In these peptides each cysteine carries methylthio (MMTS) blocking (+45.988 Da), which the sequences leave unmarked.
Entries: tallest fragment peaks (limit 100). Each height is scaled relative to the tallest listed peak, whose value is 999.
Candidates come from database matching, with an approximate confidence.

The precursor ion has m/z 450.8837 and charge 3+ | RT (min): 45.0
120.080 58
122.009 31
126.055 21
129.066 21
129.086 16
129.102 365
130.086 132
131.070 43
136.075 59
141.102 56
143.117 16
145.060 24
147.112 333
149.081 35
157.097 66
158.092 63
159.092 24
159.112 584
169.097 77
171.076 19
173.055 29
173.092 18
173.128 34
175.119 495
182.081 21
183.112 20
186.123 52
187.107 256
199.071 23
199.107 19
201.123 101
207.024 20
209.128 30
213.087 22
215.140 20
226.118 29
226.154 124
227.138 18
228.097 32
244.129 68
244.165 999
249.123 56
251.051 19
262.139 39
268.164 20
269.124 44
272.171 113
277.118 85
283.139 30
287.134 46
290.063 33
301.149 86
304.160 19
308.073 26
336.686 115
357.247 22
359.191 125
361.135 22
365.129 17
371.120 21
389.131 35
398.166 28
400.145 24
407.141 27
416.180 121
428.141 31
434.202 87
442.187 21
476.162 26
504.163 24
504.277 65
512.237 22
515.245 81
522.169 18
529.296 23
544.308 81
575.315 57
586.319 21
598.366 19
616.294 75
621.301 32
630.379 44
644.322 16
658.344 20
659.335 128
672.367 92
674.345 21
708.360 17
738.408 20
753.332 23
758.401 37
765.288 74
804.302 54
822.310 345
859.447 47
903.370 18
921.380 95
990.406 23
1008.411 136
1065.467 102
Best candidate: VSVGCTVDGKDPK
Probability: 0.99
Chemical formula: C55H95N15O20S2 | Monoisotopic mass: 1349.6319 Da | Matched intensity: 50% | Bond coverage: 9 of 12 | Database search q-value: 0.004 | Residues the ladder does not order: V1-S2, G4-C5, G9-K10
Peaks accounted for: y1-H2O = 129.102, y1-NH3 = 130.086, y1 = 147.112, a2 = 159.112, b2-H2O = 169.097, b2 = 187.107, internal SVG-H2O = 226.118, y2-H2O = 226.154, y2-NH3 = 227.138, internal SVG = 244.129, y2 = 244.165, b3-H2O = 268.164, internal GCT-H2O = 290.063, internal DGK = 301.149, internal GCT = 308.073, y3 = 359.191, internal VGCT = 407.141, internal DGKD = 416.180, y5 = 544.308, y6 = 659.335, y7 = 758.401, y8 = 859.447, y10 = 1065.467

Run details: The biological material was derived from Marchantia polymorpha. Proteolytic enzyme: trypsin. MS/MS on Orbitrap Exploris 480, fragmentation by HCD.